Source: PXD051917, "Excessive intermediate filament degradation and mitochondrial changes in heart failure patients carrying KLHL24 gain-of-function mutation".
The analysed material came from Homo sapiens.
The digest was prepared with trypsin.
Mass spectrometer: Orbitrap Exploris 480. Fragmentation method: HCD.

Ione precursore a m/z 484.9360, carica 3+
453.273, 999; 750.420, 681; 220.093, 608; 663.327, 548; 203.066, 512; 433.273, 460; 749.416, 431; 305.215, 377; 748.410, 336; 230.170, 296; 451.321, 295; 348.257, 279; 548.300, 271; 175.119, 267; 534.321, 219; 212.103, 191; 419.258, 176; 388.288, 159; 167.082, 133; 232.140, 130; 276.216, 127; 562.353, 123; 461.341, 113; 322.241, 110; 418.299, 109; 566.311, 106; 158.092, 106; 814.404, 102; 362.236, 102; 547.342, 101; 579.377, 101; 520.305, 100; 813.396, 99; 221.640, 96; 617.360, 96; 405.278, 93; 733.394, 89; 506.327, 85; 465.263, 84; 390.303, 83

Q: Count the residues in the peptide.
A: The peptide is 8 residues long.

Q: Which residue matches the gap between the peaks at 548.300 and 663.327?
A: They sit 115.027 apart, and that matches aspartate (D) (residue mass 115.027).

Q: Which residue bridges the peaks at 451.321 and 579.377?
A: Measured gap 128.056 versus residue mass 128.059: a match to glutamine (Q).

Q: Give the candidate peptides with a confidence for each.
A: [+304.2071]-GGEDPNQK[+304.2071]
Certainty: confident

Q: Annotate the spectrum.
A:
451.321	y1
579.377	y2
362.236	b1
419.258	b2
548.300	b3
663.327	b4
562.353	y2-NH3
520.305	a3
305.215	cleaved tag

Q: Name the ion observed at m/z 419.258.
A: mz=419.258; ion=b2; description=the first 2 residues (GG), charge 1+

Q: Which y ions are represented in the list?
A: y1 and y2.

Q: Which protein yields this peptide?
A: Cullin-2 (CUL2, Q13617), residues 172 to 179.